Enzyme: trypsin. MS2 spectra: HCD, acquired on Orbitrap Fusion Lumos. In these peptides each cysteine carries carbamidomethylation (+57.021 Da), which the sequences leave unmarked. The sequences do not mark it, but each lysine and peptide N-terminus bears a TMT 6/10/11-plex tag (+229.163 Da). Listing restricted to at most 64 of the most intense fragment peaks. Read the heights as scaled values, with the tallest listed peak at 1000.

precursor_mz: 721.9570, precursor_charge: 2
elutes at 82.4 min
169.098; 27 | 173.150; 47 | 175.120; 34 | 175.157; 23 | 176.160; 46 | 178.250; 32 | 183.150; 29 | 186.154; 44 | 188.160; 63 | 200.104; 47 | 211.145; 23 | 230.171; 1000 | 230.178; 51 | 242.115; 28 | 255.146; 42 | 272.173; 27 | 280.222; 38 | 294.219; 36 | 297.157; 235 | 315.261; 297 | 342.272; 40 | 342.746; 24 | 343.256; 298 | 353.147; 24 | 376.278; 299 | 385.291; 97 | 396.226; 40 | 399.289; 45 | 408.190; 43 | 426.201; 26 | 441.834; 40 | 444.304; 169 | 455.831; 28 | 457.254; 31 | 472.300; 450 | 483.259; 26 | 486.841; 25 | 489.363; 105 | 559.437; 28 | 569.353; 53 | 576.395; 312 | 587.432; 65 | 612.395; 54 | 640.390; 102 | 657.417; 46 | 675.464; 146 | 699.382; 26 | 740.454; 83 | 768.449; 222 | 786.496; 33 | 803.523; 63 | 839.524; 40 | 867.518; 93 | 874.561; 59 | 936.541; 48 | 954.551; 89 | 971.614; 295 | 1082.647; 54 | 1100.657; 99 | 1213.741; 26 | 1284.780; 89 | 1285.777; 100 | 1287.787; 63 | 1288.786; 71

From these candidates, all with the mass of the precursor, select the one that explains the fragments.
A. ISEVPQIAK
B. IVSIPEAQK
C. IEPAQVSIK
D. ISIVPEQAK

It is C, IEPAQVSIK. Matches among the b and y ions: 3 for A, 3 for B, 15 for C and 3 for D.

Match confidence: 0.99
Ions assigned: 230.171 intact tag, 472.300 b2, 576.395 y3, 376.278 y1, 343.256 b1, 315.261 a1, 971.614 y7, 297.157 internal PAQ, 768.449 b5, 444.304 a2, 675.464 y4, 489.363 y2, 640.390 b4, 1100.657 y8, 867.518 b6, 954.551 b7, 740.454 a5, 803.523 y5, 874.561 y6, 1082.647 y8-H2O, 612.395 a4, 569.353 b3, 936.541 b7-H2O, 200.104 internal AQ, 839.524 a6, 396.226 internal PAQV, 786.496 y5-NH3, 169.098 internal PA, 483.259 internal PAQVS, 426.201 internal EPAQ